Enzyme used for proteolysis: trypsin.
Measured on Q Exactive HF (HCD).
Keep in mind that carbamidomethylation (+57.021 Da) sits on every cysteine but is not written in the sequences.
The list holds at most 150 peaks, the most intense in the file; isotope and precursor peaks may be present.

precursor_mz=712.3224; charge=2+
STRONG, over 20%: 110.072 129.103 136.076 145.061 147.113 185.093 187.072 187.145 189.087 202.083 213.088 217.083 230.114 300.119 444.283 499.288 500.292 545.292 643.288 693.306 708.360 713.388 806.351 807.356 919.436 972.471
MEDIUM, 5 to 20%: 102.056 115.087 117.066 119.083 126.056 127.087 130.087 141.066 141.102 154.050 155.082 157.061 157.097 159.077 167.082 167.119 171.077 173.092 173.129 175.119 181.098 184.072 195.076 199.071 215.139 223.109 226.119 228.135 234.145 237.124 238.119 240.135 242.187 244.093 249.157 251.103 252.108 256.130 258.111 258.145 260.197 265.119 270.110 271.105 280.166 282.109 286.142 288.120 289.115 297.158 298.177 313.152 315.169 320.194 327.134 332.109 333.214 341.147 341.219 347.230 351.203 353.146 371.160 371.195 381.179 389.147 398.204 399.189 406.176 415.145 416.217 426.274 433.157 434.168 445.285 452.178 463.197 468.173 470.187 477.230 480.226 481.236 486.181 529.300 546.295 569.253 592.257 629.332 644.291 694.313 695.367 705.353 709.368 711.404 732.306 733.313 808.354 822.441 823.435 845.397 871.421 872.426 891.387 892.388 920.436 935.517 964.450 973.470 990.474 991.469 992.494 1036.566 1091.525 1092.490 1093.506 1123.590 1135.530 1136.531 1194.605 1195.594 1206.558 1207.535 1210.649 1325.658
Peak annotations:
117.07,a_2
129.10,y_1-H2O
130.09,y_1-NH3
136.08,imm Y
145.06,b_2
147.11,y_1
184.07,b_3-H2O
202.08,b_3
271.11,b_4-H2O
282.11,internal-PDS-H2O
289.12,b_4
300.12,internal-PDS
333.21,y_3
399.19,internal-PDSV
434.17,b_5-H2O
452.18,b_5
545.29,y_5
546.30,y_5 isotope
708.36,y_6
709.37,y_6 isotope
871.42,y_7
872.43,y_7 isotope
972.47,y_8
973.47,y_8 isotope
1135.53,y_9
1136.53,y_9 isotope
Matches:
  SGGSYTYYPDSVK, probability 99%
Mods: none; Chemical formula: C64H90N14O23; Calculated monoisotopic mass: 1422.6303 Da; Mass error: -0.1 ppm